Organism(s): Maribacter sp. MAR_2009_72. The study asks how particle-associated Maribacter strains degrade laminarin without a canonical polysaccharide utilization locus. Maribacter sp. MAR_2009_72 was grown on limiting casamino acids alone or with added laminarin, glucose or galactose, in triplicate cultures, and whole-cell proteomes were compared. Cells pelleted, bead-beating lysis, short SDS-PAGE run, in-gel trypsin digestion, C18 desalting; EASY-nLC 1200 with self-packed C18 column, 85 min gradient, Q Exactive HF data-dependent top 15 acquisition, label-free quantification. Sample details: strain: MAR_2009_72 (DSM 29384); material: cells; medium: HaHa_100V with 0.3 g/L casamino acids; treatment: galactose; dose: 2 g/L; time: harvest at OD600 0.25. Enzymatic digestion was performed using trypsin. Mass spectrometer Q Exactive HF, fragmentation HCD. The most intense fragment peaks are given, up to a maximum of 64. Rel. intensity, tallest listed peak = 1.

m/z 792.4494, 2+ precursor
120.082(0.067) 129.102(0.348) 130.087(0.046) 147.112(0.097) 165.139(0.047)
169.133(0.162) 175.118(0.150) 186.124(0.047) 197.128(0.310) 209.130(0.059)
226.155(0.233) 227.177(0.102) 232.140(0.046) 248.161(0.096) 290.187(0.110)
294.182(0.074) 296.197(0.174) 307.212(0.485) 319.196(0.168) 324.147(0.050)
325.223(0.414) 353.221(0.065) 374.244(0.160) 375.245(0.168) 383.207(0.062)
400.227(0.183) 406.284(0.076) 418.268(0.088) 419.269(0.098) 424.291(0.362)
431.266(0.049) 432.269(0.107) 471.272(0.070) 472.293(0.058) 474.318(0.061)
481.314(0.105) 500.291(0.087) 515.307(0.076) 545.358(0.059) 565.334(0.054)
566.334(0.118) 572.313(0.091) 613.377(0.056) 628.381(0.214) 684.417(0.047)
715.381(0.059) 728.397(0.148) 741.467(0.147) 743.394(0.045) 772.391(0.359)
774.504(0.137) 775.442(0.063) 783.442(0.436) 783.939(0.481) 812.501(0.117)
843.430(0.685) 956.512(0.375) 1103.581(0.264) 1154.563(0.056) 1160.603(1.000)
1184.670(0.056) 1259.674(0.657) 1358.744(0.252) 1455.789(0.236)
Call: KPVIGFIAGETAPAGR - 40%; alternatively KPIVGFIAGETAPAGR - 30%
Fragment ions for the first candidate:
120.082(0.067) [imm(F)] 129.102(0.348) [n/a] 130.087(0.046) [n/a] 147.112(0.097) [n/a] 165.139(0.047) [n/a]
169.133(0.162) [n/a] 175.118(0.150) [y1] 186.124(0.047) [n/a] 197.128(0.310) [n/a] 209.130(0.059) [b2-NH3]
226.155(0.233) [b2] 227.177(0.102) [n/a] 232.140(0.046) [y2] 248.161(0.096) [n/a] 290.187(0.110) [n/a]
294.182(0.074) [n/a] 296.197(0.174) [n/a] 307.212(0.485) [b3-H2O] 319.196(0.168) [n/a] 324.147(0.050) [n/a]
325.223(0.414) [b3] 353.221(0.065) [n/a] 374.244(0.160) [n/a] 375.245(0.168) [n/a] 383.207(0.062) [y4-NH3]
400.227(0.183) [y4] 406.284(0.076) [n/a] 418.268(0.088) [n/a] 419.269(0.098) [n/a] 424.291(0.362) [n/a]
431.266(0.049) [internal IGFI] 432.269(0.107) [n/a] 471.272(0.070) [y5] 472.293(0.058) [n/a] 474.318(0.061) [n/a]
481.314(0.105) [n/a] 500.291(0.087) [n/a] 515.307(0.076) [n/a] 545.358(0.059) [n/a] 565.334(0.054) [n/a]
566.334(0.118) [n/a] 572.313(0.091) [y6] 613.377(0.056) [n/a] 628.381(0.214) [n/a] 684.417(0.047) [n/a]
715.381(0.059) [n/a] 728.397(0.148) [y15²⁺] 741.467(0.147) [n/a] 743.394(0.045) [n/a] 772.391(0.359) [n/a]
774.504(0.137) [n/a] 775.442(0.063) [n/a] 783.442(0.436) [parent-H2O²⁺] 783.939(0.481) [parent-NH3²⁺] 812.501(0.117) [n/a]
843.430(0.685) [n/a] 956.512(0.375) [n/a] 1103.581(0.264) [n/a] 1154.563(0.056) [n/a] 1160.603(1.000) [n/a]
1184.670(0.056) [b12] 1259.674(0.657) [y13] 1358.744(0.252) [y14] 1455.789(0.236) [y15]